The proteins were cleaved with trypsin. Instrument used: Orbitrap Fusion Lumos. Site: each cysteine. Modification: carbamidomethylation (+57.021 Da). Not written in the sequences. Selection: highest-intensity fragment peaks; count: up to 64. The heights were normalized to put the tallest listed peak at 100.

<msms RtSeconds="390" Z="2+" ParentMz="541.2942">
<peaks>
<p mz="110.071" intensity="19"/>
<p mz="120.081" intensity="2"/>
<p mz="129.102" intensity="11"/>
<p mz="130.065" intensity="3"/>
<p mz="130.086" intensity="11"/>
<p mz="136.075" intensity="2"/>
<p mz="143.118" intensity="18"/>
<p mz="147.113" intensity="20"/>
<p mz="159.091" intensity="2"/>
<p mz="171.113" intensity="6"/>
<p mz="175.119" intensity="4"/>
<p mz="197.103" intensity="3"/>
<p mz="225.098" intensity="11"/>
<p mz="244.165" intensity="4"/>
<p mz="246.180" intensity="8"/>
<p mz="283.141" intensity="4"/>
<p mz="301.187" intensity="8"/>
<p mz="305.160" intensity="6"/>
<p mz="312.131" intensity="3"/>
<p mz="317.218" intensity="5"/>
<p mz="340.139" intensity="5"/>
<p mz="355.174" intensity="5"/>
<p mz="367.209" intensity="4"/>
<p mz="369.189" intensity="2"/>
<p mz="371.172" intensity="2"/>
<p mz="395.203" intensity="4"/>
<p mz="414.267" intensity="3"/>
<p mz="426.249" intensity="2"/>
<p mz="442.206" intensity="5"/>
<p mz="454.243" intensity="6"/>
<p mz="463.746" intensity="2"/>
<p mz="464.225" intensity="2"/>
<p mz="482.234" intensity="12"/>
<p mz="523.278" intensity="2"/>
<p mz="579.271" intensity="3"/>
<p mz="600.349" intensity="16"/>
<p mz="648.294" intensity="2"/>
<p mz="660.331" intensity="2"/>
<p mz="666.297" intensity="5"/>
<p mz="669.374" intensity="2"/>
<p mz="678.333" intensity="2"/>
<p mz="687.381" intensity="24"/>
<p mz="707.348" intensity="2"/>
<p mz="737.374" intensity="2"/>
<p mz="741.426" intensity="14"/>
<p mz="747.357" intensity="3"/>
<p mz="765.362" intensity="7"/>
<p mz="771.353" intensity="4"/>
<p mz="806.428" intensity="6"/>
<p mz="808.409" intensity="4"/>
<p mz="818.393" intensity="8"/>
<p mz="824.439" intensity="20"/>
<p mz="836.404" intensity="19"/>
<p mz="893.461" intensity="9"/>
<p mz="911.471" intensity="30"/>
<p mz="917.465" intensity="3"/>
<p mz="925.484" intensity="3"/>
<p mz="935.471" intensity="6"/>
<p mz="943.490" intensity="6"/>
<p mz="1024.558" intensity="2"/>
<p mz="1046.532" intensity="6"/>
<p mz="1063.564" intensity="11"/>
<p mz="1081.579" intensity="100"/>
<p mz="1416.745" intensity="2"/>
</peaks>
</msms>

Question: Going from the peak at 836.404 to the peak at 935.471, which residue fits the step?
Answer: It works out to 99.067, which fits valine (V) (residue mass 99.068).

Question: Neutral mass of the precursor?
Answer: Take the m/z, subtract 1.00728, multiply what remains by 2, and you get 1080.574 Da.

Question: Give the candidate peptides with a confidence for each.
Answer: GLSHSPWAVK
Estimated confidence: 99%

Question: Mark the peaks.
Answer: H immonium (110.071); y1-18 (129.102); y1-17 (130.086); a2 (143.118); y1 (147.113); W immonium (159.091); b2 (171.113); int SH-28 (197.103); int SH (225.098); y2 (246.180); int SHS (312.131); y3 (317.218); int PWA (355.174); a4 (367.209); int SPW (371.172); b4 (395.203); int SPWA (442.206); a5 (454.243); b5-18 (464.225); b5 (482.234); y5 (600.349); y6-18 (669.374); y6 (687.381); a7 (737.374); b7-18 (747.357); b7 (765.362); y7-18 (806.428); a8 (808.409); b8-18 (818.393); y7 (824.439); b8 (836.404); y8-18 (893.461); y8 (911.471); b9-18 (917.465); b9 (935.471); y9 (1024.558); p (1081.579)

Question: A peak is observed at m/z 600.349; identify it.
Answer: m/z 600.349 is assigned as y5, that is, the last 5 residues (PWAVK), charge 1+.

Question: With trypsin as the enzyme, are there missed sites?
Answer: Zero missed sites.

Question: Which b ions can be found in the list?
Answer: b2, b4, b5, b7, b8 and b9.